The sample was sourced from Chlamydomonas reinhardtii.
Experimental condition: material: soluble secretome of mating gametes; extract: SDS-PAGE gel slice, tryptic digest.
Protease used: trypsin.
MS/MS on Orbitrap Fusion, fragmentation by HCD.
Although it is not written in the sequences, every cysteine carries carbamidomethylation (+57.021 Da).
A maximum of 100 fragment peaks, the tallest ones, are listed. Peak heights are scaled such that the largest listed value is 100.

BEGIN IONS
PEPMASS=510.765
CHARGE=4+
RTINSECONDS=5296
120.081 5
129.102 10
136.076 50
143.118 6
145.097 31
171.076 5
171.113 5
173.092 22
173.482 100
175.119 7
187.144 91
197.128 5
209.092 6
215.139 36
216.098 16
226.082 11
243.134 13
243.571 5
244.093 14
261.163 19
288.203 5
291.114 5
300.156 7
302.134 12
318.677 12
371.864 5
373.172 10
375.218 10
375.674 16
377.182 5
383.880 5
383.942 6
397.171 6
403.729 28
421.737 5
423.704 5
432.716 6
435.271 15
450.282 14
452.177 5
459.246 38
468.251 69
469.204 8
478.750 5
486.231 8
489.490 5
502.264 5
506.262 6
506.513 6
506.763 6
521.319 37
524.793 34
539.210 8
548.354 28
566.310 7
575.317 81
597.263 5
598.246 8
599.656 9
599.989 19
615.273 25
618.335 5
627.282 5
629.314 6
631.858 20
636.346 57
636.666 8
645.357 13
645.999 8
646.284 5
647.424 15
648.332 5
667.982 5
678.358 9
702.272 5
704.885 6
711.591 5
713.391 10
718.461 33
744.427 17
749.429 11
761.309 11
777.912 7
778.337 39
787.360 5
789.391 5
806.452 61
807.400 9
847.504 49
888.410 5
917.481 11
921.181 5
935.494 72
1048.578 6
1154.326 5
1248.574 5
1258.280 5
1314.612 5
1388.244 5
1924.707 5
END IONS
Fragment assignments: y3 (450.282); y4 (521.319); y4^2 (261.163); y5 (636.346); y5^2 (318.677); y6 (749.429); y6^2 (375.218); y7 (806.452); y7^2 (403.729); y8 (935.494); y8^2 (468.251); y9 (1048.578); y9^2 (524.793); y10^2 (575.317); y10^3 (383.880); y11^2 (631.858); y12^2 (713.391); y13^2 (777.912); y15^3 (599.656); b2 (244.093); b4 (486.231); b5 (615.273); b6 (778.337); y1-H2O (129.102); y5-H2O (618.335); y8-H2O (917.481); y8-H2O^2 (459.246); y10-H2O^2 (566.310); b2-H2O (226.082); b4-NH3 (469.204); b5-H2O (597.263); b5-NH3 (598.246); b6-NH3 (761.309); a2 (216.098); precursor-H2O^4 (506.262); precursor-NH3^4 (506.513); int(GL-CO) (143.118); int(GL) (171.113); int(LT-CO) (187.144); int(LT-H2O) (197.128); int(LT) (215.139); int(IE) (243.134); int(IEG) (300.156); F immonium (120.081); Y immonium (136.076); precursor-NH3^4 13C (506.763)
Candidate sequences:
- NENKEYLTIEGLDAFRK: almost certain
Calculated mass: 2039.0324 Da
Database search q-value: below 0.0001
Protein match: Aspartate aminotransferase (CHLRE_02g097900v5, A8I263)
Protein positions: 88-104
Species: Chlamydomonas reinhardtii
Precursor neutral mass: 2039.031 Da
Residues whose order the peaks leave open: N1-E2, N3-K4, F15-K17